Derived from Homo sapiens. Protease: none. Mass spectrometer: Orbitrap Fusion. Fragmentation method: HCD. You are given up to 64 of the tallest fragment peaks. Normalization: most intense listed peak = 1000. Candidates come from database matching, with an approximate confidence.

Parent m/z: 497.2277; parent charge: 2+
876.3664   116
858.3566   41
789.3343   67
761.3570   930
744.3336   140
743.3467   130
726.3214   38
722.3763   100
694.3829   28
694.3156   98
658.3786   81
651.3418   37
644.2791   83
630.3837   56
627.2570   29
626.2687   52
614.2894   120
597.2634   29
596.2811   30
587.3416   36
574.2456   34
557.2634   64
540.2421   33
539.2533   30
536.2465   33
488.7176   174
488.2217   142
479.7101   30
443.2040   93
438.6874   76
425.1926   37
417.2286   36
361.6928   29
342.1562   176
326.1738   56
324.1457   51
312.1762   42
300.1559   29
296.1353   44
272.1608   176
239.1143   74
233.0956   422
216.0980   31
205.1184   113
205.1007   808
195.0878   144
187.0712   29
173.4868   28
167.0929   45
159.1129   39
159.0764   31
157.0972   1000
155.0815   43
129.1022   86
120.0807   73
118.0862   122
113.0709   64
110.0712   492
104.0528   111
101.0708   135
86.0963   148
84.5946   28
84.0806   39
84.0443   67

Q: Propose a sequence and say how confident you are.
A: TMFGHTNSV (prob. 99%)

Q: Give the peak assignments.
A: 104.0528 imm. M, 110.0712 imm. H, 118.0862 y1, 120.0807 imm. F, 167.0929 int(GH-28), 195.0878 int(GH), 205.1007 a2, 205.1184 y2, 216.0980 int(TN), 233.0956 b2, 239.1143 int(HT), 296.1353 int(GHT), 342.1562 int(FGH), 438.6874 b8^2+, 443.2040 int(FGHT), 488.2217 prec-18^2+, 488.7176 prec-17^2+, 539.2533 y5-18, 540.2421 y5-17, 557.2634 y5, 574.2456 b5, 596.2811 y6-18, 597.2634 y6-17, 614.2894 y6, 743.3467 y7-18, 744.3336 y7-17, 761.3570 y7, 789.3343 b7, 858.3566 b8-18, 876.3664 b8

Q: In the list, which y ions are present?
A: y1, y2, y5, y6 and y7.